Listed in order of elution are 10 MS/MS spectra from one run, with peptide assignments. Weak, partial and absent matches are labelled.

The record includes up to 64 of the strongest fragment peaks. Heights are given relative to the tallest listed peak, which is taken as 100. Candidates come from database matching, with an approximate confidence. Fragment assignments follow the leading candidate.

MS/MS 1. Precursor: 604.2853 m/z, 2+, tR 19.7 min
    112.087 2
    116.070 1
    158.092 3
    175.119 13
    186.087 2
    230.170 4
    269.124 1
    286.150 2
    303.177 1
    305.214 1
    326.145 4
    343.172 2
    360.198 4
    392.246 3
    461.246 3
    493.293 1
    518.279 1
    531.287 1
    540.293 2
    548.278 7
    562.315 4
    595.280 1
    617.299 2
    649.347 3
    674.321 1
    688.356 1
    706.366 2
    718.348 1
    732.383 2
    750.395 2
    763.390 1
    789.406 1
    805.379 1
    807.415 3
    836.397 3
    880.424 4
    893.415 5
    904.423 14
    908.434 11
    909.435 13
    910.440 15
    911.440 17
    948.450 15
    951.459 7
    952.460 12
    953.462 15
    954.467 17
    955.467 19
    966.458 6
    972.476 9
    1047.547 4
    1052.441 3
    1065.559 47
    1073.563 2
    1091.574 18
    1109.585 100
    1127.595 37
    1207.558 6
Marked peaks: 175.12 = y1; 303.18 = y2; 360.20 = y3; 461.25 = y4; 548.28 = y5; 392.25 = b1; 493.29 = b2; 158.09 = y1-17; 286.15 = y2-17; 343.17 = y3-17; 617.30 = y6-98; 718.35 = y7-98; 562.32 = b3-98; 649.35 = b4-98; 750.40 = b5-98; 807.42 = b6-98; 595.28 = precursor-18^2; 1207.56 = precursor; 112.09 = imm(R-17); 305.21 = tag ion
Proposed peptides:
1) [TMTpro]-STS[Phospho]STGQR 0.90
Modified residues: a TMTpro tag on the N-terminus and phosphorylation on S3; Theoretical neutral mass: 1206.5566 Da; Mass error: -0.5 ppm; Precursor neutral mass: 1206.556 Da

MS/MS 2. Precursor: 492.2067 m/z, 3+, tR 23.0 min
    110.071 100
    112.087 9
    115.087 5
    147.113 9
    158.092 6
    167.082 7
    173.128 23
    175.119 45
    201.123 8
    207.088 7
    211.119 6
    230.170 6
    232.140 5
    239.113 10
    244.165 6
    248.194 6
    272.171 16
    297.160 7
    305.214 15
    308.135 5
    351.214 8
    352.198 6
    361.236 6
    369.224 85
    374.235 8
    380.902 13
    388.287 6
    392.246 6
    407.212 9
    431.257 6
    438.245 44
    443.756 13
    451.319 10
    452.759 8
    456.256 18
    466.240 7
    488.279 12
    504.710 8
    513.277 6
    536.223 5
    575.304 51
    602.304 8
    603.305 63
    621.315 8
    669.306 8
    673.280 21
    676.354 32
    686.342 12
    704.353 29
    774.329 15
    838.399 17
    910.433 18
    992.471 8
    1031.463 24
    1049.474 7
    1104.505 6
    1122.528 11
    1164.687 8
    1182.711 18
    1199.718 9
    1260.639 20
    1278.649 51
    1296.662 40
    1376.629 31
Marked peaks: 175.12 = y1; 272.17 = y2; 369.22 = y3; 536.22 = y4; 673.28 = y5; 774.33 = y6; 158.09 = y1-17; 351.21 = y3-18; 352.20 = y3-17; 438.25 = y4-98; 575.30 = y5-98; 676.35 = y6-98; 431.26 = b2-98; 488.28 = b3-98; 603.31 = b4-98; 704.35 = b5-98; 504.71 = b7-98^2; 211.12 = internal TH-28; 239.11 = internal TH; 110.07 = imm(H); 112.09 = imm(R-17); 305.21 = tag ion
Proposed peptides:
1) [TMTpro]-S[Phospho]GGDTHS[Phospho]PPR 0.99
Modified residues: a TMTpro tag on the N-terminus, phosphorylation on S1 and phosphorylation on S7; Theoretical neutral mass: 1473.5975 Da; Mass error: +0.5 ppm; Precursor neutral mass: 1473.598 Da

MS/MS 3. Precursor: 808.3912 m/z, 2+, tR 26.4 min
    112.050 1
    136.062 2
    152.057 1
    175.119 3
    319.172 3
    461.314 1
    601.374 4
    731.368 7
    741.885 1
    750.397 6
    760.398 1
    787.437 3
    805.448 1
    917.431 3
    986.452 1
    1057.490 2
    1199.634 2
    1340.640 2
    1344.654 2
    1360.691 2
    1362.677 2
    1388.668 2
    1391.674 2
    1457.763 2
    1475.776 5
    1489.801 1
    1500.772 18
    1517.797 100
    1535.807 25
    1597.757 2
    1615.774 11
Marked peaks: 175.12 = y1; 319.17 = y3; 731.37 = y7; 917.43 = y9; 461.31 = b1; 986.45 = y10-98; 1057.49 = y11-98; 601.37 = b3-98; 787.44 = b5-98; 1199.63 = b9-98; 1615.77 = precursor
Proposed peptides:
1) [TMTpro]-RAS[Phospho]GEPSVESGR 0.90
Modified residues: a TMTpro tag on the N-terminus and phosphorylation on S3; Theoretical neutral mass: 1614.7688 Da; Mass error: -0.6 ppm; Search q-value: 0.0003; Precursor neutral mass: 1614.768 Da

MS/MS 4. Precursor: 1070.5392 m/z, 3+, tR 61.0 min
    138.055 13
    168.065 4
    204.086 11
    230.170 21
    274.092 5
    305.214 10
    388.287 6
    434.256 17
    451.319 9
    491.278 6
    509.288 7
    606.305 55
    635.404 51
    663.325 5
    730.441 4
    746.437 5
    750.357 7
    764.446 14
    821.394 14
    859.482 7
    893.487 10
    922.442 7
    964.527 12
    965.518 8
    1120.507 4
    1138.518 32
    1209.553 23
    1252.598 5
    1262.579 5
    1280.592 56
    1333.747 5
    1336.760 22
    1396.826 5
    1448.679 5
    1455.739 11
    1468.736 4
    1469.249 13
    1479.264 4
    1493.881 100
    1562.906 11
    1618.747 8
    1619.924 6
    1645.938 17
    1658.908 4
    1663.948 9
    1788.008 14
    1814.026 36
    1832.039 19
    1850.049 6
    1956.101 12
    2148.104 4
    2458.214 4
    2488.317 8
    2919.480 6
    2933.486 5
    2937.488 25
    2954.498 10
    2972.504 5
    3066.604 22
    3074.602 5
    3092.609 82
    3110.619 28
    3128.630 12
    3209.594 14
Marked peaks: 451.32 = y1; 635.40 = y3; 764.45 = y4; 893.49 = y5; 964.53 = y6; 1396.83 = y7; 1493.88 = y8; 965.52 = y12^2; 434.26 = b1; 491.28 = b2; 606.31 = b3; 663.33 = b4; 750.36 = b5; 821.39 = b6; 922.44 = b7; 1138.52 = b9; 1209.55 = b10; 1280.59 = b11; 1448.68 = b13; 746.44 = y4-18; 1562.91 = y9-98; 1663.95 = y10-98; 1832.04 = y12-98; 1120.51 = b9-18; 1262.58 = b11-18; 1618.75 = b15-98; 2148.10 = b17-98; 1252.60 = a11; 3209.59 = precursor; 730.44 = internal PK[TMTpro]AE; 859.48 = internal PK[TMTpro]AEE; 305.21 = tag ion
Proposed peptides:
1) [TMTpro]-EGDGSATTDAAPATS[Phospho]PK[TMTpro]AEEPSK[TMTpro] 0.98
Modified residues: a TMTpro tag on the N-terminus, phosphorylation on S15, a TMTpro tag on K17 and a TMTpro tag on K23; Theoretical neutral mass: 3208.5958 Da; Mass error: -0.0 ppm; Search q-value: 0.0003; Precursor neutral mass: 3208.596 Da

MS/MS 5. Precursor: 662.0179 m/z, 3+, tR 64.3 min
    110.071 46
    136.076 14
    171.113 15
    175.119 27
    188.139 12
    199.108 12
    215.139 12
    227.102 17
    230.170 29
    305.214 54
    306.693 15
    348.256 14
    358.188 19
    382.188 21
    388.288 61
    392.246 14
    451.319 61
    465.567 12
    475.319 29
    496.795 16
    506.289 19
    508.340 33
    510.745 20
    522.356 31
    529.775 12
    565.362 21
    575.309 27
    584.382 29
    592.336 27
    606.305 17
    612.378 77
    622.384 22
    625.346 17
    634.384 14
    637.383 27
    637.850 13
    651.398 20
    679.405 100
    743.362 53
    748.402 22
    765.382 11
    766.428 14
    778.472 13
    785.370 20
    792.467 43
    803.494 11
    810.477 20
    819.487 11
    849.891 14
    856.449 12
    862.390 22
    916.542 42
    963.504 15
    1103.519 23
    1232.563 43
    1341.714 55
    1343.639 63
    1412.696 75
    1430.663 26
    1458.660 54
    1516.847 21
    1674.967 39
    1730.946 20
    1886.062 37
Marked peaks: 451.32 = y1; 508.34 = y2; 637.38 = y3; 766.43 = y4; 475.32 = b2; 612.38 = b3; 306.69 = b3^2; 810.48 = b5; 963.50 = y6-98; 637.85 = y9-98^2; 792.47 = b5-18; 496.80 = b7-98^2; 625.35 = b9-98^2; 584.38 = a3; 110.07 = imm(H); 305.21 = tag ion
Proposed peptides:
1) [TMTpro]-LGHPTLS[Phospho]QEEGK[TMTpro] 0.99
Modified residues: a TMTpro tag on the N-terminus, phosphorylation on S7 and a TMTpro tag on K12; Theoretical neutral mass: 1983.0324 Da; Mass error: -0.2 ppm; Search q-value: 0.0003; Precursor neutral mass: 1983.032 Da

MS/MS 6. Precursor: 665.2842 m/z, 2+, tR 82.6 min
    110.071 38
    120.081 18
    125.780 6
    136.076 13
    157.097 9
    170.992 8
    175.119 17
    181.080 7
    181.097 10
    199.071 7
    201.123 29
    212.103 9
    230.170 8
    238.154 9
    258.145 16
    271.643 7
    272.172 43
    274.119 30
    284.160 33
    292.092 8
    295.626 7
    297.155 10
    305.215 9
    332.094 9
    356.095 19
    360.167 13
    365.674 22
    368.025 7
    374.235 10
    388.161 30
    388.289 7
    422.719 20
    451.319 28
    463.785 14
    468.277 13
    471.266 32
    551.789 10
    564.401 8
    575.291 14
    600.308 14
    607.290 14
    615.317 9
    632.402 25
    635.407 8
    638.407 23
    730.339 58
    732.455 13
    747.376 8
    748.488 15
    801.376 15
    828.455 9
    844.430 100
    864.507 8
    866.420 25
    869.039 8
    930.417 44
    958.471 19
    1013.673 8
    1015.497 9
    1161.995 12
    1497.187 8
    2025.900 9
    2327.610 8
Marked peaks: 468.28 = b1; 615.32 = b2; 730.34 = b3; 801.38 = b4; 930.42 = b5; 201.12 = y2-98; 866.42 = b5-64; 136.08 = imm(Y); 305.22 = tag ion
Proposed peptides:
1) [TMTpro]-YM[Oxidation]DAETS[Phospho]L 0.90
2) [TMTpro]-YM[Oxidation]DAET[Phospho]SL 0.05
Modified residues: a TMTpro tag on the N-terminus, oxidation on M2 and phosphorylation on S7; Theoretical neutral mass: 1328.5532 Da; Mass error: +0.5 ppm; Precursor neutral mass: 1328.554 Da

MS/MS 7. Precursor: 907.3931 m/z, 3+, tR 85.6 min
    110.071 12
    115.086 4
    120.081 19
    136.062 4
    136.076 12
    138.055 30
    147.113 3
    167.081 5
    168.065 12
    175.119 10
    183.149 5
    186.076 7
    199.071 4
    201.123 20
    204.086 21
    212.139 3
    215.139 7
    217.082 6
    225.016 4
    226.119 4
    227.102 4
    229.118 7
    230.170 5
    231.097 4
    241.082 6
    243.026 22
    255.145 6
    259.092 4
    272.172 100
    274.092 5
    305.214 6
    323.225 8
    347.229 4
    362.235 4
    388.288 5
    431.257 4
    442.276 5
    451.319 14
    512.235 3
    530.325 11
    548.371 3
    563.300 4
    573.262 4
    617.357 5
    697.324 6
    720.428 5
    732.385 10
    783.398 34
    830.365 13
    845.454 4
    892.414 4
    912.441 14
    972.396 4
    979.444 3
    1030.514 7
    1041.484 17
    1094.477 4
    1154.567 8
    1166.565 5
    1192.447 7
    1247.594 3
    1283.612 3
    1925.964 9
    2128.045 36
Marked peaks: 175.12 = y1; 272.17 = y2; 573.26 = y5; 783.40 = y7; 912.44 = y8; 1041.48 = y9; 1154.57 = y10; 1283.61 = y11; 362.24 = b1; 830.37 = b5; 1192.45 = b8; 255.15 = y2-17; 512.24 = y9-18^2; 431.26 = b2-98; 530.33 = b3-98; 617.36 = b4-98; 697.32 = b4-18; 732.39 = b5-98; 892.41 = b6-98; 979.44 = b7-98; 1094.48 = b8-98; 199.07 = internal SE-18; 217.08 = internal SE; 227.10 = internal EP; 231.10 = internal EE-28; 241.08 = internal EE-18; 259.09 = internal EE; 305.21 = tag ion
Proposed peptides:
1) [TMTpro]-GS[Phospho]VSDC[Carbamidomethyl]SDGTSELEEPLGEDPR 0.98
Modified residues: a TMTpro tag on the N-terminus, phosphorylation on S2 and carbamidomethylation on C6; Theoretical neutral mass: 2719.1493 Da; Mass error: +3.0 ppm; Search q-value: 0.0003; Precursor neutral mass: 2719.157 Da

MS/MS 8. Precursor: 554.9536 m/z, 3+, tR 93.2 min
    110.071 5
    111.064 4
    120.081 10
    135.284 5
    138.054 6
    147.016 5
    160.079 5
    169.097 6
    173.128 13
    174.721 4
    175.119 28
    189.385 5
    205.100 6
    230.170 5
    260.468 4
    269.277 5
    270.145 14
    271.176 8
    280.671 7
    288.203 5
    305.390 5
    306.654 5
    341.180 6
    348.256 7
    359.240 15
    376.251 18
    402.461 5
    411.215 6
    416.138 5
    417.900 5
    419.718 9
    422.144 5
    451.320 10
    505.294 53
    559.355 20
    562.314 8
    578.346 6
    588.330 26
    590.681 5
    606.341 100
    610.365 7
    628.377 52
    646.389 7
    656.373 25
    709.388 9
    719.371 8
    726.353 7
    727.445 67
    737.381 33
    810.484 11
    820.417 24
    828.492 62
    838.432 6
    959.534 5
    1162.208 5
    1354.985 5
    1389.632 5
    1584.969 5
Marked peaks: 175.12 = y1; 288.20 = y2; 359.24 = y3; 559.36 = y5; 726.35 = y6; 376.25 = b1; 505.29 = b2; 606.34 = b3; 737.38 = b4; 838.43 = b5; 271.18 = y2-17; 628.38 = y6-98; 727.45 = y7-98; 828.49 = y8-98; 959.53 = y9-98; 588.33 = b3-18; 719.37 = b4-18; 820.42 = b5-18; 348.26 = a1; 578.35 = a3; 709.39 = a4
Proposed peptides:
1) [TMTpro]-AETMTVS[Phospho]SLAIR 0.99
Modified residues: a TMTpro tag on the N-terminus and phosphorylation on S7; Theoretical neutral mass: 1661.8384 Da; Mass error: +0.3 ppm; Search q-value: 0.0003; Precursor neutral mass: 1661.839 Da

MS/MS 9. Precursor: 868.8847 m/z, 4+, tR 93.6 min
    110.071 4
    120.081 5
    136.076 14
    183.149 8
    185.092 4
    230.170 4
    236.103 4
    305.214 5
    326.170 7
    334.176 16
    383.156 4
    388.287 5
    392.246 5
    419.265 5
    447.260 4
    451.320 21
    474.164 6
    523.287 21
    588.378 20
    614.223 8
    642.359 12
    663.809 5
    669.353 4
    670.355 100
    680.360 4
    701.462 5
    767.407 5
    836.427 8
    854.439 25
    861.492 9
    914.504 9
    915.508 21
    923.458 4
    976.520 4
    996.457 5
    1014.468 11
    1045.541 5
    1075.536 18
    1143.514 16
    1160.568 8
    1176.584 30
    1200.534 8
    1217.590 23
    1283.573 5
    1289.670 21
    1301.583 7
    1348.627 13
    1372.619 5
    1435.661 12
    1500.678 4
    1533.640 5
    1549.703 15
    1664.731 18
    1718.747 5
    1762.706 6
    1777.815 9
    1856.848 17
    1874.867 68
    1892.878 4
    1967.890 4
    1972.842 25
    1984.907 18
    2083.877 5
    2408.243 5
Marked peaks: 451.32 = y1; 588.38 = y2; 701.46 = y3; 861.49 = y4; 976.52 = y5; 1533.64 = y10; 1762.71 = y12; 1972.84 = y14; 392.25 = b1; 523.29 = b2; 670.36 = b3; 767.41 = b4; 854.44 = b5; 1014.47 = b6; 1143.51 = b7; 1200.53 = b8; 1301.58 = b9; 1372.62 = b10; 1500.68 = b11; 1045.54 = y6-98; 1160.57 = y7-98; 1217.59 = y8-98; 1348.63 = y9-98; 1435.66 = y10-98; 1549.70 = y11-98; 1664.73 = y12-98; 1777.82 = y13-98; 1874.87 = y14-98; 2083.88 = y15-17; 836.43 = b5-18; 996.46 = b6-18; 1283.57 = b9-18; 642.36 = a3; 185.09 = internal PS; 326.17 = internal PLD; 474.16 = internal PSC[Carbamidomethyl]E; 110.07 = imm(H); 120.08 = imm(F); 305.21 = tag ion
Proposed peptides:
1) [TMTpro]-SMFPSC[Carbamidomethyl]EGTAQPLDNSMGDS[Phospho]DC[Carbamidomethyl]LHK[TMTpro] 0.99
Modified residues: a TMTpro tag on the N-terminus, carbamidomethylation on C6, phosphorylation on S20, carbamidomethylation on C22 and a TMTpro tag on K25; Theoretical neutral mass: 3471.5102 Da; Mass error: -0.1 ppm; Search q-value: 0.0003; Precursor neutral mass: 3471.510 Da

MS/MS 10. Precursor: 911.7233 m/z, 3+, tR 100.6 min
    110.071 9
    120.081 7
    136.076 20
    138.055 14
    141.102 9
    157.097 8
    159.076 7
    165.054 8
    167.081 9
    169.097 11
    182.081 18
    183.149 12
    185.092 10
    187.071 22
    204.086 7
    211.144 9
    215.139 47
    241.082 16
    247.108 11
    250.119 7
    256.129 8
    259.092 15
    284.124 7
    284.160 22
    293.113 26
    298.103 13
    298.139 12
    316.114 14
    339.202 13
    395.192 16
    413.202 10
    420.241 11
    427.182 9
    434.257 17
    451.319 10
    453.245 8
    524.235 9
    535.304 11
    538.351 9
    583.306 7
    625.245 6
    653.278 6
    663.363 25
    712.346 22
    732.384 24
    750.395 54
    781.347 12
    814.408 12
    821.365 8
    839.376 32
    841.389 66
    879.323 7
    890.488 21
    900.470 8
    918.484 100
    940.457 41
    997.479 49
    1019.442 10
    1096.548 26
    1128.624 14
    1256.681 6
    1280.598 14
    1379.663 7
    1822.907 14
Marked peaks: 215.14 = y2; 434.26 = b1; 535.30 = b2; 663.36 = b3; 750.40 = b4; 918.48 = b6; 1128.62 = b8; 1256.68 = b9; 284.16 = y3-98; 413.20 = y4-98; 839.38 = y8-98; 732.38 = b4-18; 900.47 = b6-18; 890.49 = a6; 256.13 = internal SPA; 284.12 = internal DPA; 298.14 = internal PAE; 339.20 = internal PLQ; 427.18 = internal PAEE; 453.25 = internal PLQN
Proposed peptides:
1) [TMTpro]-ETQSPAPLQNS[Phospho]SGDPAEEES[Phospho]PV 0.60
2) [TMTpro]-ETQSPAPLQNSS[Phospho]GDPAEEES[Phospho]PV 0.40
Precursor neutral mass: 2732.148 Da

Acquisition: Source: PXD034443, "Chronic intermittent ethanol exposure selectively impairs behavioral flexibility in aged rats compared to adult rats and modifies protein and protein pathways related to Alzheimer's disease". The analysed material came from Rattus norvegicus. Experimental condition: material: hippocampus; time: young adult (8 weeks old at start); extract: phosphopeptide enrichment; tmt mix: ethanol gavage and water gavage rats; fraction: 3. The peptides result from digestion with trypsin. The peptides were measured on Q Exactive HF.